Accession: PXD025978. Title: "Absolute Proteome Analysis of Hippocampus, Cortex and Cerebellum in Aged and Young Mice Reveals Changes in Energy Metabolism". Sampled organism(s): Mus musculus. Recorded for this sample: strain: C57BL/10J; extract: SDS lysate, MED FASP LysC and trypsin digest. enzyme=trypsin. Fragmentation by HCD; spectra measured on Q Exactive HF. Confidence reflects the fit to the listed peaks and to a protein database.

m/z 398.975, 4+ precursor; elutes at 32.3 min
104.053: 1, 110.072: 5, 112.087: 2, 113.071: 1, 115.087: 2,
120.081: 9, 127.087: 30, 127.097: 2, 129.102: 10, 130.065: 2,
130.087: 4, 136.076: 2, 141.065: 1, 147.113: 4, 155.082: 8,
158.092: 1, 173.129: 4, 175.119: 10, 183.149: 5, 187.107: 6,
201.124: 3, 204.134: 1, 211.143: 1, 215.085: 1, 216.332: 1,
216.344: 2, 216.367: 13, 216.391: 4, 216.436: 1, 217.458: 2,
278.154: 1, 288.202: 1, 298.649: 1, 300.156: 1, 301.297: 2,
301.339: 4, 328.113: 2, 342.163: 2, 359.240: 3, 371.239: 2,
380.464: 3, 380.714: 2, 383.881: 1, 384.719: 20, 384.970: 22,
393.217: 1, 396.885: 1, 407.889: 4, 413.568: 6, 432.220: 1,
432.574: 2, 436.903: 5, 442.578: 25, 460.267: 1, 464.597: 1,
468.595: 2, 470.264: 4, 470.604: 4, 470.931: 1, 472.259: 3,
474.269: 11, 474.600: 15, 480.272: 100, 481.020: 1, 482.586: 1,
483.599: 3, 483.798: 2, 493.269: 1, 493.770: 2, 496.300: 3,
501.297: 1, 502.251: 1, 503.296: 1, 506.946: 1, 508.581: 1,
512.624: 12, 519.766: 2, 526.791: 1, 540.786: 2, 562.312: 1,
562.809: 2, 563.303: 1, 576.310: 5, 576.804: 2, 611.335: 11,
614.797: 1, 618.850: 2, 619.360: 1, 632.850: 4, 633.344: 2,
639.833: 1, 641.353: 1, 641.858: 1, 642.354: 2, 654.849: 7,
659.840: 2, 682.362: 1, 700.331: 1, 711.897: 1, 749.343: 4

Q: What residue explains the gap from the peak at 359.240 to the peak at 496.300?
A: The gap equals 137.060 and corresponds to histidine (H), which has a residue mass of 137.059.

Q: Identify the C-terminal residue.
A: Arginine, i.e. R.

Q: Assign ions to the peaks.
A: 175.119 y1 +R | 288.202 y2 +L | 359.240 y3 +A | 496.300 y4 +H | 682.362 y6 +GE | 493.269 y8++ +FR | 413.568 y10+++ +PR | 442.578 y11+++ +S | 480.272 y12+++ +L | 512.624 y13+++ +P | 384.719 y13++++ | 155.082 b2 +GP | 158.092 y1-NH3 | 562.312 y9-H2O++ | 562.809 y9-NH3++ | 611.335 y10-NH3++ | 654.849 y11-NH3++ | 540.786 b10-NH3++ | 127.087 a2 | 173.129 internal-LS-CO | 183.149 internal-PL-CO | 201.124 internal-LS | 211.143 internal-PL | 110.072 H immonium | 112.087 R-NH3 immonium | 120.081 F immonium | 384.970 y13++++ iso1 | 493.770 y8++ iso1

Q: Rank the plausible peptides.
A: {"GPLSPRFRGEHALR": "almost certain, 99%"}